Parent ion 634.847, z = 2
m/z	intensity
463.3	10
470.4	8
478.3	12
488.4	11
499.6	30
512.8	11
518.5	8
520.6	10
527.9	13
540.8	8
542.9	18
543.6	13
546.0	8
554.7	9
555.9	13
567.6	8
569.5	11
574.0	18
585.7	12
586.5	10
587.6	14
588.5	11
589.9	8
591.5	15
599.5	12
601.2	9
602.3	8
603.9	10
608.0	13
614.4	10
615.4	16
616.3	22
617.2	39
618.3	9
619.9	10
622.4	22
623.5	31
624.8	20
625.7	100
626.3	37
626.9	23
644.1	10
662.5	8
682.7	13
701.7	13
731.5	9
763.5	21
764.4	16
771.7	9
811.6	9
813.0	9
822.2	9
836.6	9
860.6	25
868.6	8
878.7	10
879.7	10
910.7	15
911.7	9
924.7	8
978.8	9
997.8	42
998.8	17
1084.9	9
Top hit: SPSPEAIELAVR 0.99
Molecular formula: C55H93N15O19
Theoretical neutral mass: 1267.6772 Da
Source protein: Tyrosine specific protein phosphatases domain-containing protein (SELMODRAFT_437707, D8QP09)
Protein positions: 150-161
Organism: Selaginella moellendorffii
Stretches of unproven order: S1-P2, P4-E5, A6-I7, A10-R12
Identified fragments:
| m/z | ion |
|---|---|
| 587.6 | y5 |
| 771.7 | y7 |
| 997.8 | y9 |
| 1084.9 | y10 |
| 811.6 | b8 |
| 924.7 | b9 |
| 470.4 | a5 |
| 569.5 | b6 or y5-H2O |
| 682.7 | b7 or y6-H2O |
| 625.7 | precursor-H2O(2+) |
| 998.8 | y9 iso1 |

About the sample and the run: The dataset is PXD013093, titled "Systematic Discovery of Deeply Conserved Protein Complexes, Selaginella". The sample material stems from Selaginella moellendorffii. Digestion of the proteins employed trypsin. Instrument | Orbitrap Fusion Lumos. MS2 resolution: low (0.5 m/z tolerance).